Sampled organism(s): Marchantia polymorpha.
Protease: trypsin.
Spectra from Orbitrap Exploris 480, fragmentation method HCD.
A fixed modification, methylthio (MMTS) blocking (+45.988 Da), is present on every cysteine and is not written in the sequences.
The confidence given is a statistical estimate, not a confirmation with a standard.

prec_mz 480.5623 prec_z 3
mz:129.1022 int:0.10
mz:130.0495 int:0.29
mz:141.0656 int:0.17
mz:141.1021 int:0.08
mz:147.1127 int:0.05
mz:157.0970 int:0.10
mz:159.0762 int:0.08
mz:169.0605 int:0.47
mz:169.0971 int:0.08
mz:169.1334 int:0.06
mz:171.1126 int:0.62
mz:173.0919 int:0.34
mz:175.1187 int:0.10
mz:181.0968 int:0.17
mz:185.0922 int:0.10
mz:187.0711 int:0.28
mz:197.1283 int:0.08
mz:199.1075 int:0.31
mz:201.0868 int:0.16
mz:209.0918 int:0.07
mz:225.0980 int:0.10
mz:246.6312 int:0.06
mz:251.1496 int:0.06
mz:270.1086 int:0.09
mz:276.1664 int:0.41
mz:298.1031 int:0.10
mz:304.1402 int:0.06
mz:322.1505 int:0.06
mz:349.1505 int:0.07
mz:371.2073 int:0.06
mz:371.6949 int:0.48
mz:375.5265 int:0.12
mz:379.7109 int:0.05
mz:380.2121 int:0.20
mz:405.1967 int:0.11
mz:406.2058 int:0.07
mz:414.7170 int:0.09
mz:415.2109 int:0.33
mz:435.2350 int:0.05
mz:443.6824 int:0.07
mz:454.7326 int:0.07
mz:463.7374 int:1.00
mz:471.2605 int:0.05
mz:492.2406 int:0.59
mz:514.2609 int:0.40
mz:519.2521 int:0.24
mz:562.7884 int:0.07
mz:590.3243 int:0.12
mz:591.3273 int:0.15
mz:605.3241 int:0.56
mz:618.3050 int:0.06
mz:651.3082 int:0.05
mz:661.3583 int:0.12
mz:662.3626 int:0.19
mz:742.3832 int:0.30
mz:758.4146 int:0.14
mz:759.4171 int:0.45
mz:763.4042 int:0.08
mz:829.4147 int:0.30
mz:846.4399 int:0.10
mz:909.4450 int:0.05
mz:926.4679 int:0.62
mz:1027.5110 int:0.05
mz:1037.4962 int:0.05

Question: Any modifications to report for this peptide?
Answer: No reportable modification.

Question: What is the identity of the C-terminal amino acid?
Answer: R, arginine.

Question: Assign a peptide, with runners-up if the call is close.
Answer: EGEPTPSHLSETR
Confidence: high, 99%

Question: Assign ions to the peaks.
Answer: {"y1+": 175.12, "y2+": 276.17, "y4+": 492.24, "y5+": 605.32, "y6+": 742.38, "y6++": 371.69, "y7+": 829.41, "y7++": 415.21, "y8+": 926.47, "y8++": 463.74, "y9+": 1027.51, "y9++": 514.26, "y10++": 562.79, "y10+++": 375.53, "b2+": 187.07, "y7-H2O++": 406.21, "y8-NH3+": 909.45, "y8-H2O++": 454.73, "y11-H2O++": 618.31, "b2-H2O+": 169.06, "b3-H2O+": 298.10, "a2+": 159.08, "internal PS-CO": 157.10, "internal PT-CO": 171.11, "internal PT-H2O": 181.10, "internal PS": 185.09, "internal PT": 199.11, "internal SH": 225.10, "internal HL": 251.15, "internal PSH-H2O": 304.14, "internal PSH": 322.15, "internal PSHL": 435.24, "internal PSHLSE": 651.31}